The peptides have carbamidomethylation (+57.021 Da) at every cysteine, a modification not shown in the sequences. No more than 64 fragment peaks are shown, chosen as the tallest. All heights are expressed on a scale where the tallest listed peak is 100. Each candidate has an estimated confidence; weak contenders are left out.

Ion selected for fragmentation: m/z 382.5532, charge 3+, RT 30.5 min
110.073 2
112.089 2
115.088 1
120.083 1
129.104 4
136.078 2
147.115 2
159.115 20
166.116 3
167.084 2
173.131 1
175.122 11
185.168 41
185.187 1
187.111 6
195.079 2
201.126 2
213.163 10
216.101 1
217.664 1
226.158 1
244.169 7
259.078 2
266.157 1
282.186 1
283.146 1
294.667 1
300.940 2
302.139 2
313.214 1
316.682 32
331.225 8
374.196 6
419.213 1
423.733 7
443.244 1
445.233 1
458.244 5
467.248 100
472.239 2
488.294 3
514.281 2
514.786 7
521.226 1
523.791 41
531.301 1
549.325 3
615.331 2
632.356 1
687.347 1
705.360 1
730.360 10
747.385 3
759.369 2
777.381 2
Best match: VLSVDTAERR
Match confidence: 0.99
Modifications: none | Precursor mass error: +15.5 ppm | Backbone bonds with an ion: 8 of 9 | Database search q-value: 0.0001 | Species: Brochothrix thermosphacta | Order not fixed by the main ion series: A7-E8
Fragment matches:
110.073 2 unassigned
112.089 2 immonium R-NH3
115.088 1 unassigned
120.083 1 unassigned
129.104 4 unassigned
136.078 2 unassigned
147.115 2 unassigned
159.115 20 int(SV-CO)
166.116 3 y2 2+
167.084 2 unassigned
173.131 1 int(LS-CO)
175.122 11 y1
185.168 41 a2
185.187 1 unassigned
187.111 6 int(SV)
195.079 2 unassigned
201.126 2 int(LS)
213.163 10 b2
216.101 1 unassigned
217.664 1 unassigned
226.158 1 unassigned
244.169 7 unassigned
259.078 2 unassigned
266.157 1 y4 2+
282.186 1 b3-H2O
283.146 1 unassigned
294.667 1 unassigned
300.940 2 unassigned
302.139 2 int(SVD)
313.214 1 y2-H2O
316.682 32 y5 2+
331.225 8 y2
374.196 6 y6 2+
419.213 1 unassigned
423.733 7 y7 2+
443.244 1 y3-NH3
445.233 1 unassigned
458.244 5 y8-H2O 2+
467.248 100 y8 2+
472.239 2 unassigned
488.294 3 unassigned
514.281 2 y4-NH3
514.786 7 y9-H2O 2+
521.226 1 unassigned
523.791 41 y9 2+
531.301 1 unassigned
549.325 3 unassigned
615.331 2 y5-NH3
632.356 1 y5
687.347 1 unassigned
705.360 1 unassigned
730.360 10 y6-NH3
747.385 3 y6
759.369 2 unassigned
777.381 2 unassigned

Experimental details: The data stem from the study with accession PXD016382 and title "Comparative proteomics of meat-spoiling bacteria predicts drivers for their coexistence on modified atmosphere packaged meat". Sample conditions: material: bacterial cells; medium: meat simulation medium; time: exponential growth phase. The proteins had been digested by trypsin. Instrument used: Q Exactive HF-X. Fragmentation used: HCD.